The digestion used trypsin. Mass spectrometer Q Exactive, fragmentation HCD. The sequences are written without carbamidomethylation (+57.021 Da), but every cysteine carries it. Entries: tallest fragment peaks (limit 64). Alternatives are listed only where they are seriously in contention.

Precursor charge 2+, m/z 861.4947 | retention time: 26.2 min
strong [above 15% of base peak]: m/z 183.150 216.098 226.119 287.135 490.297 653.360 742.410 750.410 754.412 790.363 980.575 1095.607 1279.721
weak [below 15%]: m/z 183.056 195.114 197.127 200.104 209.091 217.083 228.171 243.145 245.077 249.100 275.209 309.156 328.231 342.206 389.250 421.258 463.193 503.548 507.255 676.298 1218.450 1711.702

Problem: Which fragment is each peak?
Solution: int(SQA) at 287.135 | y5 at 653.360 | y6 at 754.412 | y9 at 1095.607 | y11 at 1279.721 | y4 at 490.297 | b7 at 742.410 | y8 at 980.575 | y3 at 389.250 | y2 at 275.209 | int(YTNK) at 507.255 | b2 at 228.171

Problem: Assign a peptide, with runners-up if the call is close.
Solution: KVSQALDILTYTNKK (very strong, 99%)